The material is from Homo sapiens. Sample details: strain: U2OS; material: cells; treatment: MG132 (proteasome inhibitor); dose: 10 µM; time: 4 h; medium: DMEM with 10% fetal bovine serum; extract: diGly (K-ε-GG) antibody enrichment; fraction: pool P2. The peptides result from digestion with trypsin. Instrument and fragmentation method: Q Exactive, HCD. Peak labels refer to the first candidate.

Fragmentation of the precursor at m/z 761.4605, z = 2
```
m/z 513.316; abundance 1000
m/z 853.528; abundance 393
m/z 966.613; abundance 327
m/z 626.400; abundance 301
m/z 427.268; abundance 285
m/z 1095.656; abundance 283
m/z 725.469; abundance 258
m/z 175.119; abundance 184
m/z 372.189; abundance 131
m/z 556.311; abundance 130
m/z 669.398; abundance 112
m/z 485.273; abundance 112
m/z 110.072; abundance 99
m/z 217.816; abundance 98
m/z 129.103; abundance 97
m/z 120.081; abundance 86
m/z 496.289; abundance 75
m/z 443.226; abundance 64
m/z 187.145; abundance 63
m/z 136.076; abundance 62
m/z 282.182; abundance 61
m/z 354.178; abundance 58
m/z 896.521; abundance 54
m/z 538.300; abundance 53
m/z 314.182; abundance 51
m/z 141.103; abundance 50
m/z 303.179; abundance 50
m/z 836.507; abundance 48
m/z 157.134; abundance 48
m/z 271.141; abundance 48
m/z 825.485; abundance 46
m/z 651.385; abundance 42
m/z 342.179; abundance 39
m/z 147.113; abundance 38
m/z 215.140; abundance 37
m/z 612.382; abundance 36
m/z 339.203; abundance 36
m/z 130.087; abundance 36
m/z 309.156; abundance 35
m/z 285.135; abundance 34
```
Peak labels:
513.32  y4
853.53  y7
966.61  y8
626.40  y5
427.27  b3
1095.66  y9
725.47  y6
175.12  y1
372.19  internal K[GG]E
556.31  b4
669.40  b5
485.27  internal K[GG]EI
496.29  y4-NH3
443.23  internal AK[GG]E
354.18  internal K[GG]E-H2O
896.52  b7
538.30  b4-H2O
314.18  internal AK[GG]
303.18  y2
836.51  y7-NH3
157.13  a2
651.39  b5-H2O
339.20  internal PLQ
Likeliest peptide: IAK[GG]EIQVIPLQR, 99%
Modifications: a diglycine remnant of ubiquitin on K3; Chemical formula: C68H120N20O19; Theoretical neutral mass: 1520.9039 Da; Mass error: +1.7 ppm; Bond coverage: 8 of 11; Source protein: Inositol monophosphatase 1 (IMPA1, P29218); Location: 262-273; Species: Homo sapiens; Observed mass: 1520.906 Da